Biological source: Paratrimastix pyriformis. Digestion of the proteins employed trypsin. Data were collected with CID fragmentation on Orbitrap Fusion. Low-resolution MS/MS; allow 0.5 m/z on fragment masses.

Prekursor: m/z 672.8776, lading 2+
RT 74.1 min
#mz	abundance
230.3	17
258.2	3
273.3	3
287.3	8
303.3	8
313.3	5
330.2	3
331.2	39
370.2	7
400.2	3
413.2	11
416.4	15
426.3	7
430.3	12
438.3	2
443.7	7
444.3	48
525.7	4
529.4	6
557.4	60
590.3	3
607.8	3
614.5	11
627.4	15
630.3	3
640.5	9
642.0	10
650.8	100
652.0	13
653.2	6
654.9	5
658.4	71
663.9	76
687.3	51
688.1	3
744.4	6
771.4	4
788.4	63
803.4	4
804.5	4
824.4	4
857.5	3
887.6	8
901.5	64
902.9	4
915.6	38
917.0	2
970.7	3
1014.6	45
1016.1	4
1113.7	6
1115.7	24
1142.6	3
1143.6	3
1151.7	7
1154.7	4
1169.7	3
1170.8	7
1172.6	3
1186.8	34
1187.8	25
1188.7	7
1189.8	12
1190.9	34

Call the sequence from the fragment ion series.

For precursor m/z 672.8776 and charge 2+: neutral mass 1343.741 Da.

y series (read from the C-terminus; start 19.018, water plus a proton):
y? 430.3: +411.3 = residues not identified by this step
y? 590.3: +160.0 = C(+57.02)
y? 687.3: +97.0 = P
y? 788.4: +101.1 = T
y? 901.5: +113.1 = L/I
y? 1014.6: +113.1 = L/I
Final y -> MH+: 330.1 = T with the terminal +229.16

b series read N-terminus first; origin at a proton (1.007):
b1 331.2: +330.2 = T with the terminal +229.16
b2 444.3: +113.1 = L/I
b3 557.4: +113.1 = L/I
b4 658.4: +101.0 = T
b6 915.6: +257.2 = a gap that may be A + W, or C(+57.02) + P, or E + Q, or R + T (this step gives no order)
b8 1113.7: +198.1 = a gap that may be P + T, or V + V (this step gives no order)
b9 1170.8: +57.1 = G
From the last b ion to the whole peptide (MH+, less water): 155.9 = R

That gives [TMT6plex]-TLLTPC[Carbamidomethyl][198.1 Da]GR; these steps do not settle the rest. Mass does not tell L from I, so L stands for either.

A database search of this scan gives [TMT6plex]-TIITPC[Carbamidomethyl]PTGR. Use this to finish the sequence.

- PT: calculated 198.100, observed 198.1
The whole peptide comes to 1343.743 Da, against 1343.741 measured.

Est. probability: 0.99
Assignments: 430.3 [y4], 590.3 [y5], 687.3 [y6], 788.4 [y7], 901.5 [y8], 1014.6 [y9], 331.2 [b1], 444.3 [b2], 557.4 [b3], 658.4 [b4], 915.6 [b6], 1113.7 [b8], 1170.8 [b9], 413.2 [y4-NH3], 771.4 [y7-NH3], 426.3 [b2-H2O], 640.5 [b4-H2O], 303.3 [a1], 416.4 [a2], 529.4 [a3], 887.6 [a6], 663.9 [p-H2O++], 688.1 [y6 isotope]